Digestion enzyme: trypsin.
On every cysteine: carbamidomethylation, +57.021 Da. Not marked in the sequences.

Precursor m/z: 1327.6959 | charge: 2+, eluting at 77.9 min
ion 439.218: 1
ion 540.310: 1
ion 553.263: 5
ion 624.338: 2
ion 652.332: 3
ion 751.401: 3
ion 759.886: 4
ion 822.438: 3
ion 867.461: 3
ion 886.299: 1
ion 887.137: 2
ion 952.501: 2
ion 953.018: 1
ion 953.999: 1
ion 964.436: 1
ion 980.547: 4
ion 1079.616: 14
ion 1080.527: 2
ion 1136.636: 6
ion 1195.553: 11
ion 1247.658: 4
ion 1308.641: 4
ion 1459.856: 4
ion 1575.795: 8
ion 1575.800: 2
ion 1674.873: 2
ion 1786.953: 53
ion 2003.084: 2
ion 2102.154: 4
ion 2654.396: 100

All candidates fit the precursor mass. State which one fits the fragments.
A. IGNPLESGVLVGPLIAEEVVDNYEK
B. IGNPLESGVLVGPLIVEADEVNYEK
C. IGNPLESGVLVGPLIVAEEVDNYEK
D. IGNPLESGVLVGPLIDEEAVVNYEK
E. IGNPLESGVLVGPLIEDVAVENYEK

Result: D, IGNPLESGVLVGPLIDEEAVVNYEK.

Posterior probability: 0.99
Assigned peaks: 439.218 = y3, 553.263 = y4, 624.338 = b6, 652.332 = y5, 751.401 = y6, 759.886 = y13^2, 822.438 = y7, 867.461 = b9, 980.547 = b10, 1079.616 = b11, 1080.527 = y9, 1136.636 = b12, 1195.553 = y10, 1308.641 = y11, 1459.856 = b15, 1575.795 = y14, 1674.873 = y15, 2003.084 = b20, 2102.154 = b21, 2654.396 = precursor